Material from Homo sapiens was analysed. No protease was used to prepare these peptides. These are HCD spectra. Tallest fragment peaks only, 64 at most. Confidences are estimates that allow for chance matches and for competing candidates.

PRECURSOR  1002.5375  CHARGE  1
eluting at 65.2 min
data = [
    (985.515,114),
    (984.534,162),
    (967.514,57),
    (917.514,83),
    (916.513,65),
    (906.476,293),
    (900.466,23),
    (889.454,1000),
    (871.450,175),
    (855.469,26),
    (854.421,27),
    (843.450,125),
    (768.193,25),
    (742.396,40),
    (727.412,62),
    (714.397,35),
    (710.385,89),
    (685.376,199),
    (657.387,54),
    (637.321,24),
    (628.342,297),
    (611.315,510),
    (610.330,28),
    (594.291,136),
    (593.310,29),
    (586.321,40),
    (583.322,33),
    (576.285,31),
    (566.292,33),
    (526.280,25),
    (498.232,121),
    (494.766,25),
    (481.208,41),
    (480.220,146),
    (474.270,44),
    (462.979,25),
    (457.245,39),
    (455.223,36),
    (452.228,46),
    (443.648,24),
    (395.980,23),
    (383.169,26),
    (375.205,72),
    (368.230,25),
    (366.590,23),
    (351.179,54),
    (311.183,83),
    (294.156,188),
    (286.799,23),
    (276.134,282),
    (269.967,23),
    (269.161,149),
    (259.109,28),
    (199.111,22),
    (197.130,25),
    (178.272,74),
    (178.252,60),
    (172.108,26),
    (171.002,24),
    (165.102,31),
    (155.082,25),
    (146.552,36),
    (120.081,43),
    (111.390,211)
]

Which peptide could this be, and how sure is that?
FQVPGRGEL
How sure: 0.99

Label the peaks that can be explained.
474.27 y4, 628.34 y6, 727.41 y7, 855.47 y8, 276.13 b2, 375.21 b3, 685.38 b6, 742.40 b7, 871.45 b8, 457.25 y4-NH3, 610.33 y6-H2O, 611.32 y6-NH3, 710.39 y7-NH3, 455.22 b4-NH3, 854.42 b8-NH3, 657.39 a6, 843.45 a8, 984.53 p-H2O, 985.52 p-NH3, 311.18 int. PGR, 120.08 immonium F

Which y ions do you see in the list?
y4, y6, y7 and y8.